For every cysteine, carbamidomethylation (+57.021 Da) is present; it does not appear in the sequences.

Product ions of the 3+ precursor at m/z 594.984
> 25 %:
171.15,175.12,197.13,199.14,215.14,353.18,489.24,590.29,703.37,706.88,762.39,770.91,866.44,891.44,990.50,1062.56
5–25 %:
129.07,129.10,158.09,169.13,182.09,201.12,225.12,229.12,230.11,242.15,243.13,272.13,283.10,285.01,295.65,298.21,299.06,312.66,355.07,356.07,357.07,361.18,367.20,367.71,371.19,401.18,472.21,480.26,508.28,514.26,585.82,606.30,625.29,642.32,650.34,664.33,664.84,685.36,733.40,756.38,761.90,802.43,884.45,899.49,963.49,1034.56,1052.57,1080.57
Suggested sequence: EIQLERDPVITQADR 75%
Measured neutral mass: 1781.930 Da
Assigned peaks:
mz,ion
175.12,y1
361.18,y3
489.24,y4
590.29,y5
295.65,y5++
703.37,y6
802.43,y7
899.49,y8
585.82,y10++
650.34,y11++
706.88,y12++
770.91,y13++
243.13,b2
371.19,b3
884.45,b7
1080.57,b9
158.09,y1-NH3
272.13,y2-H2O
472.21,y4-NH3
685.36,y6-H2O
761.90,y13-H2O++
762.39,y13-NH3++
225.12,b2-H2O
353.18,b3-H2O
866.44,b7-H2O
963.49,b8-H2O
1062.56,b9-H2O
215.14,a2
1052.57,a9
169.13,internal PV-CO
197.13,internal PV
230.11,internal TQ
242.15,internal IQ
401.18,internal ERD
514.26,internal LERD

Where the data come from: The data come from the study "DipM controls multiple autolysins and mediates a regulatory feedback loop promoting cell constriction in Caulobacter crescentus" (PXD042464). The material is from Caulobacter vibrioides. Conditions of this sample: strain: NA1000 derivative; material: cells; extract: anti-FLAG co-immunoprecipitation after formaldehyde crosslinking. The proteins had been digested by trypsin. Instrument: Q Exactive Plus (fragmentation by HCD).